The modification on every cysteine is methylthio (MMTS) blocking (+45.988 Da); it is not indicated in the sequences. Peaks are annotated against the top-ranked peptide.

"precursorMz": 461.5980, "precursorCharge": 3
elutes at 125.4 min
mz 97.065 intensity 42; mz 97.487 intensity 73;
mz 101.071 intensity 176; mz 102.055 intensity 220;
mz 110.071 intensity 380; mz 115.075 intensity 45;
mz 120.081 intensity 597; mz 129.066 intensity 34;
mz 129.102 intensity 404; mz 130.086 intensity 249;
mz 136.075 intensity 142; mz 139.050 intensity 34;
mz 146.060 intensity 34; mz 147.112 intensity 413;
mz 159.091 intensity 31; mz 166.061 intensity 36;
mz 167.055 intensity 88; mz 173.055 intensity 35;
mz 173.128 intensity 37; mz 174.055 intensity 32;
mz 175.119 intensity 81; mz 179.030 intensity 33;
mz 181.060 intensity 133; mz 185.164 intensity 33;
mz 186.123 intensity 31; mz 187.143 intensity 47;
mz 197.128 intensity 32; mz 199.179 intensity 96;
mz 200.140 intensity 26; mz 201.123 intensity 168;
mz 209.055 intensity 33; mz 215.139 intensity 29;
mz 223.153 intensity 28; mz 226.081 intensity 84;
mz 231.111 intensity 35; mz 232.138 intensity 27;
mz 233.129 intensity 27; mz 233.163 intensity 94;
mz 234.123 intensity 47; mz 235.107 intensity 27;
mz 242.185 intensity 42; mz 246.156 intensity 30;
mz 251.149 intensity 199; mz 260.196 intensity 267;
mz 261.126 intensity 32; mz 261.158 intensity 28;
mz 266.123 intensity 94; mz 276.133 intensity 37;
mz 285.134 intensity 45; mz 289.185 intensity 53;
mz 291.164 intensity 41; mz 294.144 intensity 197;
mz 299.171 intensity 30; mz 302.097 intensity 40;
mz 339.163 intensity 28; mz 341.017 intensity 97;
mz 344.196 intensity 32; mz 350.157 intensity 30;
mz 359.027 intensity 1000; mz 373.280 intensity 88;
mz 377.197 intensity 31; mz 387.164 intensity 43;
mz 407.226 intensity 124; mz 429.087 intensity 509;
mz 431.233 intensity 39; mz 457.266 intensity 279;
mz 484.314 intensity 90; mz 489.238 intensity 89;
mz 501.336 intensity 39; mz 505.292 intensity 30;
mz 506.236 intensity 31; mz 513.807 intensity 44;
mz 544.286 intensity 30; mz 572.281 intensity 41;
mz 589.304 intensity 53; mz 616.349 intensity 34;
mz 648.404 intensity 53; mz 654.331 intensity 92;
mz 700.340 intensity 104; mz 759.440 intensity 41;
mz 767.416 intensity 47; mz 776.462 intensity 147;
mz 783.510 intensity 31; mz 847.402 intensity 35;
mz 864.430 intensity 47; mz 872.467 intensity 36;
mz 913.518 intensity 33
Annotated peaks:
101.071  imm. Q
102.055  a1
110.071  imm. H
120.081  imm. F
129.102  y1-H2O
130.086  y1-NH3
147.112  y1
187.143  y3²⁺
226.081  b2-H2O
242.185  y2-H2O
260.196  y2
339.163  b3-H2O
373.280  y3
457.266  y7²⁺
484.314  y4-NH3
501.336  y4
505.292  y8-NH3²⁺
513.807  y8²⁺
589.304  b5-H2O
648.404  y5
759.440  y6-NH3
776.462  y6
864.430  b7-H2O
913.518  y7
ID: ENLLHQFQILK, very high
PTMs: none
Formula: C64H103N17O17
Monoisotopic mass: 1381.7718 Da
Mass error: +0.3 ppm
Intensity explained: 44%
Backbone bonds with an ion: 8 of 10
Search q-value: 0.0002
Protein match: Urea amidolyase (DUR1,2, P32528)
Protein positions: 59-69
Precursor neutral mass: 1381.772 Da
Order not fixed by the main ion series: E1-L3

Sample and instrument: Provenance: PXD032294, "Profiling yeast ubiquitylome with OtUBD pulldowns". This one is from Saccharomyces cerevisiae. Cleaved with trypsin. MS/MS acquired on Q Exactive.